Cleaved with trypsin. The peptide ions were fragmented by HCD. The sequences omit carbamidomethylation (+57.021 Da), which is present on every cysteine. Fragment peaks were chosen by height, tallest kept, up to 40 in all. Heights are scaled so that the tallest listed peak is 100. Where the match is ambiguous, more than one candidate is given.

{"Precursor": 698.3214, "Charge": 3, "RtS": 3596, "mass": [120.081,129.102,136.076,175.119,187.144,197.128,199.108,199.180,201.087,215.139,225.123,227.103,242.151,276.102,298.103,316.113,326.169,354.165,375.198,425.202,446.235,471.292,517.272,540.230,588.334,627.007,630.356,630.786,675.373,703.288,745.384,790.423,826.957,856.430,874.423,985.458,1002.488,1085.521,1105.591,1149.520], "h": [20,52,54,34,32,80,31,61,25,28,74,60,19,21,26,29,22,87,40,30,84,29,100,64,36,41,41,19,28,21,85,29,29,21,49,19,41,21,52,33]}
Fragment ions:
175.119  y1 +R
375.198  y3 +AE
446.235  y4 +A
517.272  y5 +A
630.356  y6 +L
745.384  y7 +D
874.423  y8 +E
1002.488  y9 +Q
1149.520  y10 +M[Oxidation]
225.123  b2 +[Gln->pyro-Glu]-QL
354.165  b3 +E
425.202  b4 +A
540.230  b5 +D
703.288  b6 +Y
985.458  y9-17
1085.521  y10-64
197.128  a2
326.169  a3
201.087  int(EA)
242.151  int(LQ)
276.102  int(QM[Oxidation])
298.103  int(EAD-18)
316.113  int(EAD)
136.076  imm(Y)
Top candidate: [Gln->pyro-Glu]-QLEADYLQM[Oxidation]QEDLAAAER - 99%
Formula: C88H137N23O34S
Calculated monoisotopic mass: 2091.9419 Da
Explained intensity: 66%
Bond coverage: 14 of 17
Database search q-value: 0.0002
Neutral mass: 2091.942 Da
Order not fixed by the main ion series: Q1-L2, L7-Q8, A16-E17